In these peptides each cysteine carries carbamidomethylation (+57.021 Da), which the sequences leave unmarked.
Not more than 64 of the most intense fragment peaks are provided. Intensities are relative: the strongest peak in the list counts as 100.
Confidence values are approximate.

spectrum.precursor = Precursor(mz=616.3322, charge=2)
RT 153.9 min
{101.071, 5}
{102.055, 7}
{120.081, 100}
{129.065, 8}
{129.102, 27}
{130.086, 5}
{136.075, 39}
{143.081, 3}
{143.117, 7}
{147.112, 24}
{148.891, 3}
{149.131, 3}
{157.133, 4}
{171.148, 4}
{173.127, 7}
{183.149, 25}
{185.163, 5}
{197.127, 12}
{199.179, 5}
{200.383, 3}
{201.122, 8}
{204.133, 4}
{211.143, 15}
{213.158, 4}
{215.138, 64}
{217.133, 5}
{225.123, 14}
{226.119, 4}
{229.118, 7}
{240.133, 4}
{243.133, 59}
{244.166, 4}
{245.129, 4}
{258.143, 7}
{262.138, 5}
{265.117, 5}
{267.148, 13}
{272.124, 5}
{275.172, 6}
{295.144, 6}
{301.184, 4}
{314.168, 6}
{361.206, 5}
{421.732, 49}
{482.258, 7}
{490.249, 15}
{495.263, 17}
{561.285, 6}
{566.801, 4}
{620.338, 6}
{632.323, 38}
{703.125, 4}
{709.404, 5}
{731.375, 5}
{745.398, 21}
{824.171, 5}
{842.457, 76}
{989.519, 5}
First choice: ELFPIAAQ(deam)VDK - 99%
Modifications: deamidation on Q8 | Elemental formula: C57H90N12O18 | Matched intensity: 75% | Backbone bonds with an ion: 9 of 10 | Organism: Homo sapiens | Observed mass: 1230.650 Da
Matched peaks:
{101.071, 5} (none)
{102.055, 7} (a1)
{120.081, 100} (immonium F)
{129.065, 8} (none)
{129.102, 27} (y1-H2O)
{130.086, 5} (y1-NH3)
{136.075, 39} (none)
{143.081, 3} (AA internal)
{143.117, 7} (none)
{147.112, 24} (y1)
{148.891, 3} (none)
{149.131, 3} (none)
{157.133, 4} (none)
{171.148, 4} (none)
{173.127, 7} (none)
{183.149, 25} (PI-CO internal)
{185.163, 5} (none)
{197.127, 12} (none)
{199.179, 5} (none)
{200.383, 3} (none)
{201.122, 8} (Q(deam)V-CO internal)
{204.133, 4} (none)
{211.143, 15} (PI internal)
{213.158, 4} (none)
{215.138, 64} (a2)
{217.133, 5} (FP-CO internal)
{225.123, 14} (b2-H2O)
{226.119, 4} (none)
{229.118, 7} (Q(deam)V internal)
{240.133, 4} (none)
{243.133, 59} (b2)
{244.166, 4} (none)
{245.129, 4} (FP internal)
{258.143, 7} (none)
{262.138, 5} (y2)
{265.117, 5} (none)
{267.148, 13} (none)
{272.124, 5} (AAQ(deam) internal)
{275.172, 6} (none)
{295.144, 6} (none)
{301.184, 4} (none)
{314.168, 6} (none)
{361.206, 5} (y3)
{421.732, 49} (y8++)
{482.258, 7} (PIAAQ(deam) internal)
{490.249, 15} (y4)
{495.263, 17} (y9++)
{561.285, 6} (y5)
{566.801, 4} (none)
{620.338, 6} (none)
{632.323, 38} (y6)
{703.125, 4} (none)
{709.404, 5} (none)
{731.375, 5} (none)
{745.398, 21} (y7)
{824.171, 5} (none)
{842.457, 76} (y8)
{989.519, 5} (y9)

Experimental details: The origin of the sample is Homo sapiens. Experimental condition: material: colorectal tissue, microdissected cells (FFPE); clinical group: normal mucosa. Protein cleavage by trypsin. Method used for fragmentation: HCD.